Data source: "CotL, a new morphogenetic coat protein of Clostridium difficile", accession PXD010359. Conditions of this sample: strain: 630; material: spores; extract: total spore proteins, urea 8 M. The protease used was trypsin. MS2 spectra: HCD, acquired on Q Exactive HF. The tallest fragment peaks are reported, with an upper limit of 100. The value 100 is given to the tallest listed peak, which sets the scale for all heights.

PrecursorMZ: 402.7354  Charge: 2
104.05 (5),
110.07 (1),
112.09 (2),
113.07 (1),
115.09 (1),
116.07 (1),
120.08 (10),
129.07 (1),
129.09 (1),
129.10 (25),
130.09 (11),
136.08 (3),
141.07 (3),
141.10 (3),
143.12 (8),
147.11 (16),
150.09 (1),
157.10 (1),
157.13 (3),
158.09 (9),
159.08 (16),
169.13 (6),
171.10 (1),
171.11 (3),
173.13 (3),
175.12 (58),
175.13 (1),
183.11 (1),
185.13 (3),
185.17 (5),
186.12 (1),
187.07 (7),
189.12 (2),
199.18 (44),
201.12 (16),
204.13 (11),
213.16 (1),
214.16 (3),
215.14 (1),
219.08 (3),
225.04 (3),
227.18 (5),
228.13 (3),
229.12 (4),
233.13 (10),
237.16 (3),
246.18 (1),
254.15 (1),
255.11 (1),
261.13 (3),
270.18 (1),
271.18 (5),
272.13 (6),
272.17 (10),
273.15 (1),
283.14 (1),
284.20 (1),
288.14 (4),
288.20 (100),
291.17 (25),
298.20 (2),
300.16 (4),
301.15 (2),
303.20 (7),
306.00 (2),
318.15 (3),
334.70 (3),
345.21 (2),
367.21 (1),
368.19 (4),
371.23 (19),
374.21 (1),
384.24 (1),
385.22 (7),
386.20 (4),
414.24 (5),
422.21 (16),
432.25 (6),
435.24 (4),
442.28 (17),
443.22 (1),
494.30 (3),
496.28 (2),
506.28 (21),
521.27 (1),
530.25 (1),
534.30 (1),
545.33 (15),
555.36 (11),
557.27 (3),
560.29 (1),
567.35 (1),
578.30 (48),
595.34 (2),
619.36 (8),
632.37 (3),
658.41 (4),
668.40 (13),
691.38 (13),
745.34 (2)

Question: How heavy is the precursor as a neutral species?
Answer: From (m/z − 1.00728) × 2 we get 803.456 Da.

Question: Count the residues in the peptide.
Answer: 8 residues.

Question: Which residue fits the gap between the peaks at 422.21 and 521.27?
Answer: The match is valine (V): gap 99.06, residue mass 99.07.

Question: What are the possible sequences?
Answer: IIGVMSGK (very high, 99%)

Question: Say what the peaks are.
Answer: y6 at 578.30, a2 at 199.18, y3 at 291.17, y1-18 at 129.10, y1 at 147.11, y4 at 422.21, y7 at 691.38, y1-17 at 130.09, y2 at 204.13, immonium M at 104.05, b2 at 227.18, int GVM at 288.14, int VMS at 318.15, y6-18 at 560.29, y2-18 at 186.12, int IGV at 270.18, b3 at 284.20, y3-18 at 273.15, y5 at 521.27
Further peaks fit a co-eluting peptide: M(+15.99)LLEGVK, 2+, precursor 403.23. Ions: y2 at 246.18, b2 at 261.13, y3 at 303.20, b3 at 374.21, y4 at 432.25, y5 at 545.33, y6 at 658.41